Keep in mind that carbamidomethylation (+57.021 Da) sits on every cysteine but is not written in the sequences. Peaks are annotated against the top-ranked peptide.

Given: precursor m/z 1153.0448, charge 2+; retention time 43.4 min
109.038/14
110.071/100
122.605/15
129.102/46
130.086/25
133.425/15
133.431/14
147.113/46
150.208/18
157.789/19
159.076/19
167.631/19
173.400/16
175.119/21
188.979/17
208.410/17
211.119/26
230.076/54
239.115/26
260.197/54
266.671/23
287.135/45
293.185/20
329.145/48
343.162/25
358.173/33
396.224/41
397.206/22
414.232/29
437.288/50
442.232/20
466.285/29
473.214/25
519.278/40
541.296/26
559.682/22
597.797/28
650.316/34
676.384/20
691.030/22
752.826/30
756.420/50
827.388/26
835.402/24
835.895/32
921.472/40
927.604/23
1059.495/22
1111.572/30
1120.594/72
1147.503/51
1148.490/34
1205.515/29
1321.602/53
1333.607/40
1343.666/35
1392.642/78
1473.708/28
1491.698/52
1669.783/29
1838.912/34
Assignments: 147.113 -> y(1) +K, 260.197 -> y(2) +I, 519.278 -> y(5) +GSD, 650.316 -> y(6) +M, 921.472 -> y(9) +ASL, 1321.602 -> y(13), 1392.642 -> y(14) +A, 1491.698 -> y(15) +V, 159.076 -> b(2) +TG, 287.135 -> b(3) +Q, 358.173 -> b(4) +A, 129.102 -> y(1)-H2O, 130.086 -> y(1)-NH3, 1473.708 -> y(15)-H2O
Peptide call: TGQAWNGVVAGNNDASLMGSDIK, probability 99%
Modifications: none | Precursor mass error: -2.3 ppm | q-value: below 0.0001 | Precursor neutral mass: 2304.075 Da
Probably mixed in: LDNVVIDEPYENM[Oxidation]PAAEAGLK (2+), giving 343.162 -> b(3), 442.232 -> b(4), 541.296 -> b(5), 756.420 -> y(8)

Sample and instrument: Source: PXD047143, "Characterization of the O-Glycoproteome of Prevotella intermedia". Sample: Prevotella intermedia ATCC 25611 = DSM 20706. Recorded for this sample: strain: ATCC 25611. The protease used was trypsin. Data were collected on Orbitrap Fusion Lumos.